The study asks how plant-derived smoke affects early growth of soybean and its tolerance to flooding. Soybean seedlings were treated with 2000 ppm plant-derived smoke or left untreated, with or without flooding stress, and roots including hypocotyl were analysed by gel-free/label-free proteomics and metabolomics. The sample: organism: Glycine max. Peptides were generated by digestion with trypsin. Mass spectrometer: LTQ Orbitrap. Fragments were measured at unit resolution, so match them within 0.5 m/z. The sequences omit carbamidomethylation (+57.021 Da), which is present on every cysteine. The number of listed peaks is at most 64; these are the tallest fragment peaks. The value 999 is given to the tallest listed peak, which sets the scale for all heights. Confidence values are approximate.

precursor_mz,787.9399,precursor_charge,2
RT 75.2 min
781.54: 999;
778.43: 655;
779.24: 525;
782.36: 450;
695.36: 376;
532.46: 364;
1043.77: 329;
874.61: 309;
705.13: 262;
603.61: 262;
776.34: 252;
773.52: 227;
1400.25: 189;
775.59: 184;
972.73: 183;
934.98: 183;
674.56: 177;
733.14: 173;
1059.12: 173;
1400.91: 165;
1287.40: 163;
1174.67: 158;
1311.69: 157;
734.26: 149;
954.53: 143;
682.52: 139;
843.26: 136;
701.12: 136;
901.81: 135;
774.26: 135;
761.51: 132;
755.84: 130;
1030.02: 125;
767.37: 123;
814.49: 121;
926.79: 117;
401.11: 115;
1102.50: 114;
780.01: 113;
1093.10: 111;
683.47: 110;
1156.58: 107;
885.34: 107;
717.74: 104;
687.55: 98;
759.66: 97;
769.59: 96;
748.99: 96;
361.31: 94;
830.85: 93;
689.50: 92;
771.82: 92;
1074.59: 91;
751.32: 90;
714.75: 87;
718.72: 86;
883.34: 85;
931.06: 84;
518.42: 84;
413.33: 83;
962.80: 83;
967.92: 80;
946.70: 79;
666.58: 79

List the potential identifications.
ANPFATVLSAAMLLR 0.99

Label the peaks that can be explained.
y4 at 532.46, y5 at 603.61, y6 at 674.56, y7 at 761.51, y8 at 874.61, y10 at 1074.59, y13(2+) at 695.36, b8 at 814.49, b10 at 972.73, b11 at 1043.77, b12 at 1174.67, b14 at 1400.91, b4-17 at 413.33, b10-18 at 954.53, b12-18 at 1156.58

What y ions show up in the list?
y4, y5, y6, y7, y8, y10 and y13.

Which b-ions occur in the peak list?
b8, b10, b11, b12 and b14.

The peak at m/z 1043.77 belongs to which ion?
m/z 1043.77 is labelled b11, which refers to the first 11 residues (ANPFATVLSAA), charge 1+.